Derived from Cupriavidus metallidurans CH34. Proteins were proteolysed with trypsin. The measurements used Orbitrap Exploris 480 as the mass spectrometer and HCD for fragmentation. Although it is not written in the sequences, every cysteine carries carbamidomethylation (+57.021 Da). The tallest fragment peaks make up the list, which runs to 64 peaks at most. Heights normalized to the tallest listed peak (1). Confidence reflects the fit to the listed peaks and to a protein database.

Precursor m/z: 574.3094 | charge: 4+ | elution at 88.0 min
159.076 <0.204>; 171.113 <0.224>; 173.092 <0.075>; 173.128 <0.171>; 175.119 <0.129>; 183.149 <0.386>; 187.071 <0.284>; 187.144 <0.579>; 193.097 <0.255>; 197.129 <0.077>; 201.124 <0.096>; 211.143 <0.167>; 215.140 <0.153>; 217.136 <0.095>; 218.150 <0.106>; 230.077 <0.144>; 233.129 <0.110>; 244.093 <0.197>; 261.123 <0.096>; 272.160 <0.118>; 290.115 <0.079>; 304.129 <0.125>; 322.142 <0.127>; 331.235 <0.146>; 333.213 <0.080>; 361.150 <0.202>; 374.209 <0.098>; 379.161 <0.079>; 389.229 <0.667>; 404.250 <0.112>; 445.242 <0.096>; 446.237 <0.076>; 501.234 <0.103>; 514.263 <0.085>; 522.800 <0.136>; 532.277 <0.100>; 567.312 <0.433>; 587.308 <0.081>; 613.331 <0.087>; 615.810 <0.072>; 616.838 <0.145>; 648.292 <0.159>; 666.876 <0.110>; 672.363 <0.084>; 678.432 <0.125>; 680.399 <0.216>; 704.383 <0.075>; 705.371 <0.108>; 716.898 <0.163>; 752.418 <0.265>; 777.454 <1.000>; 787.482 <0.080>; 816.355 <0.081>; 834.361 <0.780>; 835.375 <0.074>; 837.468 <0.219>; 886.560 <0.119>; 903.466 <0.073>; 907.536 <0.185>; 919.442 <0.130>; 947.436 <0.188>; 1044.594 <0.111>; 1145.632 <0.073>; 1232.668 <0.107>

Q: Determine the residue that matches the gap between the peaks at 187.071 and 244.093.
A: The peaks are 57.022 apart, matching glycine (G) with residue mass 57.021.

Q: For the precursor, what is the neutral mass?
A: By the relation M = (m/z − 1.00728) × 4, M is 2293.208 Da.

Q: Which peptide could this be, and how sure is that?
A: ADGYTLGLATVSTHGTAPHLLAK [confident]

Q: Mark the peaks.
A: a2 at 159.076, b2 at 187.071, y2-NH3 at 201.124, y2 at 218.150, b3 at 244.093, internal-TLG at 272.160, internal-GYT-H2O at 304.129, internal-GYT at 322.142, y3 at 331.235, y10++ at 522.800, y12++ at 616.838, y6 at 678.432, y14++ at 716.898, y15++ at 752.418, y17++ at 837.468, y9 at 907.536, y10 at 1044.594, y11 at 1145.632, y12 at 1232.668

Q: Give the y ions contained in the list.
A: y2, y3, y6, y9, y10, y11, y12, y14, y15 and y17.

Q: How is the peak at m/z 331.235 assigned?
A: m/z 331.235 corresponds to y3, i.e. the last 3 residues (LAK), charge 1+.

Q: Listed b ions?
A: b2 and b3.